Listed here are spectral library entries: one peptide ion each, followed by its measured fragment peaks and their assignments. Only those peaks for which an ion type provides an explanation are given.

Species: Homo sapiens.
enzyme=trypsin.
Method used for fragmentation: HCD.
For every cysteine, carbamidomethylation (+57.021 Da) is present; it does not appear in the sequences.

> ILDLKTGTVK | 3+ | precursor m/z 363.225
129.101 [98] y1-H2O / 130.085 [30] y1-NH3 /
147.111 [33] y1 / 173.127 [1] internal TV-CO /
183.111 [14] internal TV-H2O / 199.179 [52] a2 /
201.122 [53] internal TV / 227.173 [11] b2 /
228.169 [2] y2-H2O / 229.116 [23] internal LD /
242.111 [10] internal TGT-H2O / 242.184 [14] internal LK /
246.179 [8] y2 / 260.122 [8] internal TGT /
308.193 [2] y6-H2O^2 / 308.685 [7] y6-NH3^2 /
317.197 [11] y6^2 / 342.202 [10] b3 /
347.227 [6] y3 / 359.188 [6] internal TGTV /
373.738 [50] y7^2 / 386.236 [6] y4-H2O /
388.216 [4] internal KTGT / 404.247 [14] y4 /
422.246 [8] y8-H2O^2 / 422.739 [6] y8-NH3^2 /
431.252 [30] y8^2 / 458.258 [2] internal DLKT /
478.789 [8] y9-H2O^2 / 479.283 [1] y9-NH3^2 /
487.283 [29] y5-H2O / 487.793 [28] y9^2 /
505.294 [100] y5 / 615.376 [11] y6-H2O /
633.387 [59] y6 / 728.462 [5] y7-H2O /
746.470 [25] y7 / 843.490 [2] y8-H2O /
861.494 [10] y8
Probability: 0.99